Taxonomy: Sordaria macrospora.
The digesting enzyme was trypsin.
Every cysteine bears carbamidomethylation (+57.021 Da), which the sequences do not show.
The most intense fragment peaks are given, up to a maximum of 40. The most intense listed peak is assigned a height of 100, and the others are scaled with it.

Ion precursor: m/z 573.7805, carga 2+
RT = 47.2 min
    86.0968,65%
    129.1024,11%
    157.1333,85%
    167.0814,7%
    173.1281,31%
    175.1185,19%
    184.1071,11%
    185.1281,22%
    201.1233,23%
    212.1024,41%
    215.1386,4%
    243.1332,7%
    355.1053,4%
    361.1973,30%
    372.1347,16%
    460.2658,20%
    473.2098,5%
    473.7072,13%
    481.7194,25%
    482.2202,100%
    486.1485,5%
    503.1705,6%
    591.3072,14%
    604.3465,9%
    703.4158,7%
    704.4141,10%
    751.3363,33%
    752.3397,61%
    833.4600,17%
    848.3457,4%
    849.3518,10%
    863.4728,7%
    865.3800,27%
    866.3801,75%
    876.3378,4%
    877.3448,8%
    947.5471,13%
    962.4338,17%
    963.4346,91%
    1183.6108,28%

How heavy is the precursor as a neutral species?
By the relation M = (m/z − 1.00728) × 2, M is 1145.546 Da.

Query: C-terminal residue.
Arginine, i.e. R.

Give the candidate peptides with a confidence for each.
ALPNCMVWR
P(correct): 99%

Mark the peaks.
86.0968  Imm-L/I
157.1333  a2
175.1185  y1
185.1281  b2
361.1973  y2
372.1347  internal-PNC
460.2658  y3
473.2098  y7-NH3++
481.7194  y7++
503.1705  internal-PNCM
591.3072  y4
751.3363  y5
848.3457  y6-NH3
865.3800  y6
962.4338  y7